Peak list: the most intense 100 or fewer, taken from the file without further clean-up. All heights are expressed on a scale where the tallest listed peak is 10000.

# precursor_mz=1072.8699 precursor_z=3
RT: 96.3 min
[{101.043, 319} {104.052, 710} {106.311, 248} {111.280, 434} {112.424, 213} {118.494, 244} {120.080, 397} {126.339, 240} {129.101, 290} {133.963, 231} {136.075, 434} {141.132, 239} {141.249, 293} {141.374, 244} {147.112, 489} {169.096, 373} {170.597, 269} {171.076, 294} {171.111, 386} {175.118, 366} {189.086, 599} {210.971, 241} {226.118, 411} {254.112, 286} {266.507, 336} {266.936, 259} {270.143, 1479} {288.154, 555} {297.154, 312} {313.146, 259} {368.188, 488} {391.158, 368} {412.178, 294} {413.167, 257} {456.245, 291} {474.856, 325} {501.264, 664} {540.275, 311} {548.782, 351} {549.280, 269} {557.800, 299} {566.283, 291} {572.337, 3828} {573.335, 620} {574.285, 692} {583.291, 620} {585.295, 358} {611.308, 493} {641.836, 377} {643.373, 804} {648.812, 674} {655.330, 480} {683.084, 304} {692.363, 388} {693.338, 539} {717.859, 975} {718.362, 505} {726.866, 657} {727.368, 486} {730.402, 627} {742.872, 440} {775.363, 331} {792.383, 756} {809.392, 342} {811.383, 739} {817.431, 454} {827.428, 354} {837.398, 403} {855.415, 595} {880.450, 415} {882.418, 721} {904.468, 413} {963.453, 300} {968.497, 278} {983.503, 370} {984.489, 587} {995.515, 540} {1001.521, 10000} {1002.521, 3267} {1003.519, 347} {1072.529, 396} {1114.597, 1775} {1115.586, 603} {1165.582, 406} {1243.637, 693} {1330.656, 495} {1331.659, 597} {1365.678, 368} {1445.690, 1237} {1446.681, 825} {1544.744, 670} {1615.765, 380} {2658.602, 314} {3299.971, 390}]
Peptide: STVPAGAATAAAEALTSMAVDSELPSSSAPTNLK, probability 90%
Molecular formula: C135H226N36O52S; Theoretical neutral mass: 3215.5868 Da; Explained intensity: 61%; Backbone bonds with an ion: 17 of 33; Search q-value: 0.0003; Protein: Uncharacterized protein (AXG93_167s1370, A0A176WQQ4); Order taken from the database: S1-T2, P4-A5, G6-A8, T9-A10, A11-A19, P30-L33
Matched peaks: imm M at 104.052, y1-H2O at 129.101, y1 at 147.112, PA internal at 169.096, b2-H2O at 171.076, AV internal at 171.111, b2 at 189.086, PAG internal at 226.118, b3-H2O at 270.143, b3 at 288.154, PAGA internal at 297.154, PAGAA internal at 368.188, b5 at 456.245, y10 2+ at 501.264, y11 2+ at 557.800, b7-H2O at 566.283, y5 at 572.337, y6 at 643.373, b8 at 655.330, y7 at 730.402, y8 at 817.431, b10 at 827.428, b11-H2O at 880.450, y9 at 904.468, y10-H2O at 983.503, y10-NH3 at 984.489, y10 at 1001.521, y10 isotope at 1002.521, y10 2nd isotope at 1003.519, y11 at 1114.597, y12 at 1243.637, y13 at 1330.656, y13 isotope at 1331.659, b16-H2O at 1365.678, y14 at 1445.690, y14 isotope at 1446.681, y15 at 1544.744

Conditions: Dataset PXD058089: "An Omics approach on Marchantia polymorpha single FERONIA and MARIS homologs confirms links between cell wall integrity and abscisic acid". This one is from Marchantia polymorpha. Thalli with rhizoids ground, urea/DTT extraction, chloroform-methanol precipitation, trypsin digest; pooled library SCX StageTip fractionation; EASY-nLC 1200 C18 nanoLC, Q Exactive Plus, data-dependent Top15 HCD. Experimental condition: run type: fraction series; material: thallus with rhizoids; pooled conditions: Tak-1, Tak-2, Mpfer-1, Mpmri-1; extract: strong cation exchange fractionation; fraction: SCX fraction 6. Proteins were digested with trypsin. MS instrument: Q Exactive Plus | fragmentation: HCD.